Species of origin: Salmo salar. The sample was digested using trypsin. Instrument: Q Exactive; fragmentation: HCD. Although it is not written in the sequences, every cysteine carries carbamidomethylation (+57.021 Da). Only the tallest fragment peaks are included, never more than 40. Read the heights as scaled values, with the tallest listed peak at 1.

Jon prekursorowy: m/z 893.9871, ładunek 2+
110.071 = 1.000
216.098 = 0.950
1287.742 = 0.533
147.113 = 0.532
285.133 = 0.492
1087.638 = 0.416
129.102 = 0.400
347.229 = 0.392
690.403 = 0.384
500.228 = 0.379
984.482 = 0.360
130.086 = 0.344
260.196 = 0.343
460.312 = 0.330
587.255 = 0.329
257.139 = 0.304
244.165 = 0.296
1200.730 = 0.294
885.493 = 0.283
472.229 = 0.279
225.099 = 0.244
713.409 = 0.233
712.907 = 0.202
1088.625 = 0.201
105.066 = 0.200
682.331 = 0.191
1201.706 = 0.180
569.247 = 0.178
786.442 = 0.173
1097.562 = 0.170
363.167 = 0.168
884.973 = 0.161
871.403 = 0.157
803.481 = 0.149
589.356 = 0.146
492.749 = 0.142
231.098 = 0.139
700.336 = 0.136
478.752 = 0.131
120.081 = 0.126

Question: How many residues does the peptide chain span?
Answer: Residues: 16.

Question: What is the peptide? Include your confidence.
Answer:
1. SQFHSLGNLITELSLK (0.99)

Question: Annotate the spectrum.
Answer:
110.071  H immonium
120.081  F immonium
129.102  y1-H2O
130.086  y1-NH3
147.113  y1
216.098  b2
225.099  internal HS
231.098  internal TE
257.139  internal FH-CO
260.196  y2
285.133  internal FH
347.229  y3
363.167  b3
460.312  y4
472.229  a4
492.749  b9++
500.228  b4
569.247  b5-H2O
587.255  b5
589.356  y5
682.331  b6-H2O
690.403  y6
700.336  b6
712.907  y13++
713.409  y13++ isotope
786.442  y14++
803.481  y7
871.403  b8
884.973  p-H2O++
984.482  b9
1087.638  y10
1097.562  b10
1200.730  y11
1287.742  y12